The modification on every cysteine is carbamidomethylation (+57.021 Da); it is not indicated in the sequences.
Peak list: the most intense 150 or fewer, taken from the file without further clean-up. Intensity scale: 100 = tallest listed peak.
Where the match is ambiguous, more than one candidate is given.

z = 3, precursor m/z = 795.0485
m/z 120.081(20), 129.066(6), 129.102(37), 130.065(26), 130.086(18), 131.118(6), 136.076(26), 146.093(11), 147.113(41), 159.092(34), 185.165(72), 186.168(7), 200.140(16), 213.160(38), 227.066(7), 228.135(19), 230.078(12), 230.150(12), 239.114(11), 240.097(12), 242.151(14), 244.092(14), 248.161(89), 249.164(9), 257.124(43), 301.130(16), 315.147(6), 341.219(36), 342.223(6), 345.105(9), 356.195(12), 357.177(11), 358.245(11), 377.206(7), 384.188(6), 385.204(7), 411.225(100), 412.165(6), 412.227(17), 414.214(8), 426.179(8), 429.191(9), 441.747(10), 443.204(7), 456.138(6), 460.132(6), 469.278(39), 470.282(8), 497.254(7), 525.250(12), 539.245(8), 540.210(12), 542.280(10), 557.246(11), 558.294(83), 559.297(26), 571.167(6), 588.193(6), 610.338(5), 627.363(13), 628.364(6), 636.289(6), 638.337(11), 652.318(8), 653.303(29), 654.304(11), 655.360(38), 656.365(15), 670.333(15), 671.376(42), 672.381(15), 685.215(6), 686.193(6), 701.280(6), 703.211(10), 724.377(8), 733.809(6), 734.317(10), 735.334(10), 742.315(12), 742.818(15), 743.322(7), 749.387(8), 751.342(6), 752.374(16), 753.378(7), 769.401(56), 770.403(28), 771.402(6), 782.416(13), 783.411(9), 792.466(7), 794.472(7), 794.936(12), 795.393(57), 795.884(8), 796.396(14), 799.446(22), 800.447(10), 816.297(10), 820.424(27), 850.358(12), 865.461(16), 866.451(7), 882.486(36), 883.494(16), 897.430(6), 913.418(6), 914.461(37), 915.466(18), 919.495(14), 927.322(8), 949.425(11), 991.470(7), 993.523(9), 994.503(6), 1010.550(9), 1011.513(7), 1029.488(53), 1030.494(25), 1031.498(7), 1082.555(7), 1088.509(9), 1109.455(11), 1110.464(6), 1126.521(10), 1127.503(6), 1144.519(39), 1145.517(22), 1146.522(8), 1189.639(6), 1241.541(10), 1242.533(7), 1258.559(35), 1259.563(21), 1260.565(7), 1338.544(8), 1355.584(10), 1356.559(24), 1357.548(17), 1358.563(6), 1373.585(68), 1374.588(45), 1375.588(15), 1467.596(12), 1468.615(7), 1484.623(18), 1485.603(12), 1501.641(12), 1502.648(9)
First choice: LVQQWNLQDNDDDQLFYTK (confidence 99%)
Modifications: none | Calculated mass: 2382.1128 Da | Precursor error: +4.6 ppm | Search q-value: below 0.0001 | Protein match: Procollagen-lysine,2-oxoglutarate 5-dioxygenase 2 (Plod2, Q9R0B9) | Protein positions: 179-197 | Neutral mass: 2382.124 Da | Order not shown by the fragments: L1-V2, D13-Q14
Peak identities:
m/z 147.113: y1
m/z 248.161: y2
m/z 411.225: y3
m/z 558.294: y4
m/z 671.376: y5
m/z 914.461: y7
m/z 1029.488: y8
m/z 1144.519: y9
m/z 1258.559: y10
m/z 1373.585: y11
m/z 1501.641: y12
m/z 213.160: b2
m/z 341.219: b3
m/z 469.278: b4
m/z 655.360: b5
m/z 769.401: b6
m/z 882.486: b7
m/z 1010.550: b8
m/z 129.102: y1-H2O
m/z 130.086: y1-NH3
m/z 230.150: y2-H2O
m/z 782.416: y6-NH3
m/z 897.430: y7-NH3
m/z 1127.503: y9-NH3
m/z 1241.541: y10-NH3
m/z 1355.584: y11-H2O
m/z 1356.559: y11-NH3
m/z 1484.623: y12-NH3
m/z 742.315: y12-H2O^2+
m/z 742.818: y12-NH3^2+
m/z 949.425: y15-NH3^2+
m/z 638.337: b5-NH3
m/z 752.374: b6-NH3
m/z 865.461: b7-NH3
m/z 993.523: b8-NH3
m/z 185.165: a2
m/z 627.363: a5
m/z 200.140: int VQ-CO
m/z 228.135: int VQ
m/z 230.078: int DN
m/z 242.151: int LQ
m/z 244.092: int QD
m/z 257.124: int QQ
m/z 301.130: int WN
m/z 315.147: int QW
m/z 345.105: int DND
m/z 356.195: int VQQ
m/z 357.177: int LQD
m/z 414.214: int WNL
m/z 429.191: int QWN
m/z 443.204: int QQW
m/z 460.132: int DNDD
m/z 557.246: int QQWN
m/z 120.081: immonium F
m/z 136.076: immonium Y
m/z 159.092: immonium W
m/z 186.168: a2 iso1
m/z 249.164: y2 iso1
m/z 342.223: b3 iso1
m/z 412.227: y3 iso1
m/z 470.282: b4 iso1
m/z 559.297: y4 iso1
m/z 628.364: a5 iso1
m/z 656.365: b5 iso1
m/z 672.381: y5 iso1
m/z 743.322: y12-NH3^2+ iso1
m/z 753.378: b6-NH3 iso1
m/z 770.403: b6 iso1
m/z 771.402: b6 iso2
m/z 883.494: b7 iso1
m/z 915.466: y7 iso1
m/z 1030.494: y8 iso1
m/z 1031.498: y8 iso2
m/z 1145.517: y9 iso1
m/z 1146.522: y9 iso2
m/z 1242.533: y10-NH3 iso1
m/z 1259.563: y10 iso1
m/z 1260.565: y10 iso2
m/z 1374.588: y11 iso1
m/z 1375.588: y11 iso2
m/z 1502.648: y12 iso1

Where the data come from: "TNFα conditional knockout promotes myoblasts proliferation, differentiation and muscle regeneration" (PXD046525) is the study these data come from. Derived from Mus musculus. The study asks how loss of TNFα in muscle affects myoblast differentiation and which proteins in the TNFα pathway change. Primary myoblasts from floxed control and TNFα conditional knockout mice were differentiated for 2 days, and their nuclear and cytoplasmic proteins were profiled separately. Recorded for this sample: material: primary myoblasts; genotype: floxed control (Tnf flox); time: 2 days differentiation; extract: nuclear protein fraction. Proteins were subjected to digestion with trypsin. Instrument and fragmentation method: Orbitrap Exploris 480, HCD.